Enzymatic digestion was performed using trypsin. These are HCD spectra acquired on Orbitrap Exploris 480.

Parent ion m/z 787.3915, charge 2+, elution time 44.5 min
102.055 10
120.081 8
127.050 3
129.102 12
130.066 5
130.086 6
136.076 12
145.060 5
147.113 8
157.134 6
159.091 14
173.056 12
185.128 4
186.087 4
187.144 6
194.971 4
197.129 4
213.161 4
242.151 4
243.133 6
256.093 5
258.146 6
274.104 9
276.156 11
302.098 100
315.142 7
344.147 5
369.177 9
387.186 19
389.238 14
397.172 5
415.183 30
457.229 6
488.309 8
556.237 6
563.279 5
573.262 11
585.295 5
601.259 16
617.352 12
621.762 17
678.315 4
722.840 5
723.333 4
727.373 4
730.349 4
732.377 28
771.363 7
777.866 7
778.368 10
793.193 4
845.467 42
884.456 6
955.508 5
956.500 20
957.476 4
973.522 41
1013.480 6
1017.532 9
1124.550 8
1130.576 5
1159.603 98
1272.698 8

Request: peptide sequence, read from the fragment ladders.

The precursor at m/z 787.3915, charge 2+, has a neutral mass of 1572.768 Da.

The y series is read from the C-terminus and starts from water plus a proton (19.018):
y1 147.113: +128.095 = K
y2 276.156: +129.043 = E
y3 389.238: +113.082 = L/I
y4 488.309: +99.071 = V
y5 617.352: +129.043 = E
y6 732.377: +115.025 = D
y7 845.467: +113.090 = L/I
y8 973.522: +128.055 = Q
y9 1159.603: +186.081 = W
y10 1272.698: +113.095 = L/I
The whole peptide (MH+) lies 301.08 above the last y ion, matching an open gap

b series, read from the N-terminus, starting from a proton (1.007):
b2 173.056: +172.049 = tentatively D + G, order unknown
b3 302.098: +129.042 = E
b4 415.183: +113.085 = L/I
b5 601.259: +186.076 = W

Reading, N- to C-terminus: <172.049>ELWQLDEVLEK (unresolved stretches are given as masses). Each L may be isoleucine.

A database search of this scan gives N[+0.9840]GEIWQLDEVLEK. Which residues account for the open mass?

172.049 Da is N[+0.9840]G, whose residues add up to 172.048.
Total: 1572.767 Da calculated, 1572.768 Da from the precursor.

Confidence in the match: 0.99
What each peak is: 102.055 -> immonium E | 129.102 -> y1-H2O | 130.086 -> y1-NH3 | 145.060 -> a2 | 147.113 -> y1 | 159.091 -> immonium W | 173.056 -> b2 | 213.161 -> internal VL | 242.151 -> internal QL | 243.133 -> internal EI | 258.146 -> y2-H2O | 274.104 -> a3 | 276.156 -> y2 | 302.098 -> b3 | 344.147 -> internal DEV | 387.186 -> a4 | 389.238 -> y3 | 397.172 -> b4-H2O | 415.183 -> b4 | 457.229 -> internal LDEV | 488.309 -> y4 | 601.259 -> b5 | 617.352 -> y5 | 732.377 -> y6 | 845.467 -> y7 | 955.508 -> y8-H2O | 956.500 -> y8-NH3 | 973.522 -> y8 | 1159.603 -> y9 | 1272.698 -> y10